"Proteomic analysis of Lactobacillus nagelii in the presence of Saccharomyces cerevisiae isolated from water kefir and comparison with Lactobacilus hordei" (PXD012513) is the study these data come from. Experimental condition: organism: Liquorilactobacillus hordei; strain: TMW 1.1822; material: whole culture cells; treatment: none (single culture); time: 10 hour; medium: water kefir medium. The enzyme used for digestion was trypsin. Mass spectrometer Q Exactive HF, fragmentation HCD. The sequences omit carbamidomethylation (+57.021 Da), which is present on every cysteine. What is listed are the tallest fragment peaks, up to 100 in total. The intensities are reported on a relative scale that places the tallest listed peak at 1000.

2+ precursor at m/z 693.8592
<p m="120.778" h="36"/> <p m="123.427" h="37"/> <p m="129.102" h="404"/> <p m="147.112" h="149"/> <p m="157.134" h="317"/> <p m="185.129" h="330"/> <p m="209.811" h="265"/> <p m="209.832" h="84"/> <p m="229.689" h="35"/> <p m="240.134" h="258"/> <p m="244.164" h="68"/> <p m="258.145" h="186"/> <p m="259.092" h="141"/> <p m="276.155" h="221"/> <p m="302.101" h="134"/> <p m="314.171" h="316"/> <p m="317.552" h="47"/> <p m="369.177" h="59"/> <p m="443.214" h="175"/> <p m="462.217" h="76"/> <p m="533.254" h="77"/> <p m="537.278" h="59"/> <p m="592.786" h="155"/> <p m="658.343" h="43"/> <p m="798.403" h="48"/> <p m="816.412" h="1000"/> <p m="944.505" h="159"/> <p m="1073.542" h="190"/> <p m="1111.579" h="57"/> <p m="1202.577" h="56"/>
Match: ALEEKPSVAGEEK (prob. 0.99)
Mods: none | Elemental formula: C59H99N15O23 | Error: +0.0 ppm | Matched intensity: 80% | From protein: 30S ribosomal protein S1 (BSQ49_06375, A0A3S6QPJ1) | Protein positions: 356-368 | Species: Liquorilactobacillus hordei | Neutral mass: 1385.704 Da | Residues whose order the peaks leave open: P6-V8, G10-E11
Annotation: 129.102 [y1-H2O], 147.112 [y1], 157.134 [a2], 185.129 [b2], 258.145 [y2-H2O], 259.092 [int. EE], 276.155 [y2], 314.171 [b3], 443.214 [b4], 462.217 [y4], 533.254 [y5], 537.278 [y10++], 592.786 [y11-H2O++], 658.343 [y12++], 798.403 [y8-H2O], 816.412 [y8], 944.505 [y9], 1073.542 [y10], 1111.579 [b11], 1202.577 [y11]